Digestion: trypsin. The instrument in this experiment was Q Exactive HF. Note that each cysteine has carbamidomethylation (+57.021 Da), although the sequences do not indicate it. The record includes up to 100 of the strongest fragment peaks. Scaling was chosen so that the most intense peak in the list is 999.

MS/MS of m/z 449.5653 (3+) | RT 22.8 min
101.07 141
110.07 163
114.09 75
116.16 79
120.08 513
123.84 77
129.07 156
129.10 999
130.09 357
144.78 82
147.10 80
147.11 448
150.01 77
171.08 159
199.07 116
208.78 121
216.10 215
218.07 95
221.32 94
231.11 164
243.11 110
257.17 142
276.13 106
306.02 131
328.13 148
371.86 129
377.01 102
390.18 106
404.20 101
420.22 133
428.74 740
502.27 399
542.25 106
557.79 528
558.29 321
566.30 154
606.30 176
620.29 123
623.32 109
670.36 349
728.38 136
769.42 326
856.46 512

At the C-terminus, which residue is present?
Lysine, K.

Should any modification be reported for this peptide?
Negative.

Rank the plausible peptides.
* TNQFSVTRHEK 99%

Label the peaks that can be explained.
147.11 (y1+), 670.36 (y5+), 769.42 (y6+), 856.46 (y7+), 428.74 (y7++), 502.27 (y8++), 566.30 (y9++), 623.32 (y10++), 216.10 (b2+), 129.10 (y1-H2O+), 130.09 (y1-NH3+), 420.22 (y7-NH3++), 557.79 (y9-NH3++), 199.07 (b2-NH3+), 243.11 (internal NQ), 390.18 (internal NQF), 101.07 (Q immonium), 110.07 (H immonium), 120.08 (F immonium)